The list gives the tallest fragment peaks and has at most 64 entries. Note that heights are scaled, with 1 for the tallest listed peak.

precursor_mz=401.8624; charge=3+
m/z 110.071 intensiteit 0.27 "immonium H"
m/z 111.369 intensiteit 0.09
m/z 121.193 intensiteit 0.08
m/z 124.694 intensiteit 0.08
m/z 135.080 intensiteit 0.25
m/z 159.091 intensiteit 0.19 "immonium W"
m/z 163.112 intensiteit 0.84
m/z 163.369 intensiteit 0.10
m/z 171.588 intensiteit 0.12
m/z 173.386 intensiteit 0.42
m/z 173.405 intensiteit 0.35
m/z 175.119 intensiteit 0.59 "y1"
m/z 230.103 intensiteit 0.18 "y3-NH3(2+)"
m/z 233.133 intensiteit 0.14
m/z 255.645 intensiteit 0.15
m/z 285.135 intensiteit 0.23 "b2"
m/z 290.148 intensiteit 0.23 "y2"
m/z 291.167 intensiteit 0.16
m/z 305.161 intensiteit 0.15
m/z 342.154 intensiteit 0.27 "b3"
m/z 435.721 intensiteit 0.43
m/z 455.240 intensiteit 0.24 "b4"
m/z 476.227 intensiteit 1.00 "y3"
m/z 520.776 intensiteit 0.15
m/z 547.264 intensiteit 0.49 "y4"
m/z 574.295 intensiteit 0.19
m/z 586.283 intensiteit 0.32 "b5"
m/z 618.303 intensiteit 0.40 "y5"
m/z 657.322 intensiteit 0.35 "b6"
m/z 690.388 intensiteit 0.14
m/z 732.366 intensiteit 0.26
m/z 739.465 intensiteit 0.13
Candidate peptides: {"FHGLMAAWDR": 0.99}
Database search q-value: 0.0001 | Source protein: Uncharacterized protein (FEAC_23570, A0A0D8FRH0) | Precursor neutral mass: 1202.565 Da

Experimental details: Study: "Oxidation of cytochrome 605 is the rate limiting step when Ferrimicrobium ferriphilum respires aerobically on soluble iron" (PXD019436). The sample derives from Ferrimicrobium acidiphilum DSM 19497. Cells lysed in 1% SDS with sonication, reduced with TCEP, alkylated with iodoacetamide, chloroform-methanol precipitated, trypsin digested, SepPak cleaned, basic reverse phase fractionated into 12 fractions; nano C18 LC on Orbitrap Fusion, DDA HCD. Conditions of this sample: run type: fraction series; strain: DSM 19497; material: cells; fraction: basic reverse phase fraction 04. Peptides were produced with trypsin as the protease. How were the spectra acquired? On Orbitrap Fusion, using HCD.